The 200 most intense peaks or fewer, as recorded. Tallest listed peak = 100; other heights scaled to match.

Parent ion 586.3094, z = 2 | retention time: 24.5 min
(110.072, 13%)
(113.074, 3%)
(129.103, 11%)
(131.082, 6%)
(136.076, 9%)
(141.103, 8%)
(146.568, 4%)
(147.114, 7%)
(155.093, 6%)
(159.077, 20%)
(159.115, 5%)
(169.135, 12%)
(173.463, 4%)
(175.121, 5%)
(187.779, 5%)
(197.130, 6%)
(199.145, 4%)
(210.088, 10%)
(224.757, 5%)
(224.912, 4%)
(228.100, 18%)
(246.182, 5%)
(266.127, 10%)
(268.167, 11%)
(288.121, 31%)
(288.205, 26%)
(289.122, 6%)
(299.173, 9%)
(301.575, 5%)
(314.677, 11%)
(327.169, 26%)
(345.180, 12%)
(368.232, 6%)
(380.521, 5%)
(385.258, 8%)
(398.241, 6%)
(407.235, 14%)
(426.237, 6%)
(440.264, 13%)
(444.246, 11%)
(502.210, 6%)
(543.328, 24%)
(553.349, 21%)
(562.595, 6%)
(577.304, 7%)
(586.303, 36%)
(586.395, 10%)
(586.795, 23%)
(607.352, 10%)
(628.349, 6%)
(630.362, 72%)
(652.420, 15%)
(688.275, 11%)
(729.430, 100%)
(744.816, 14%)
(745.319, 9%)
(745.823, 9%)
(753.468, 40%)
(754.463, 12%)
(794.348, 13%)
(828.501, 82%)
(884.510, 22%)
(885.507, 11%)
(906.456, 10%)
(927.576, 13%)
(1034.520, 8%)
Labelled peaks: 110.072 = Imm-H | 129.103 = y(1)-H2O | 131.082 = a(2) | 147.114 = y(1) | 159.077 = b(2) | 246.182 = y(2) | 288.121 = b(3) | 289.122 = b(3) isotope | 368.232 = y(7)-H2O^2 | 440.264 = y(4) | 553.349 = y(5) | 577.304 = precursor-H2O^2 | 652.420 = y(6) | 753.468 = y(7) | 884.510 = y(8) | 885.507 = y(8) isotope
ID: TGEMTVLGHVK
ID confidence: 0.99
Monoisotopic mass: 1170.6067 Da
Mass error: -2.1 ppm
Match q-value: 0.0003
Source protein: DNA-directed RNA polymerase III subunit RPC4 (POLR3D, P05423)
Protein positions: 370-380
Protein's organism: Homo sapiens
Residues whose order the peaks leave open: T1-G2, G8-H9
Further peaks fit a co-eluting peptide: ASSVVVSGTPIR, 2+, precursor 586.83. Ions: 175.121 = y(1) | 288.205 = y(2) | 345.180 = b(4) | 385.258 = y(3) | 444.246 = b(5) | 543.328 = y(5) | 630.362 = y(6) | 729.430 = y(7) | 828.501 = y(8)

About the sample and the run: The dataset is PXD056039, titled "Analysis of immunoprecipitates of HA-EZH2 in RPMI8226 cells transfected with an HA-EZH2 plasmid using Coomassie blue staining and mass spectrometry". The sample was taken from Homo sapiens. Digestion was done with trypsin. The fragmentation method was HCD, and the measurements were made on LTQ Orbitrap.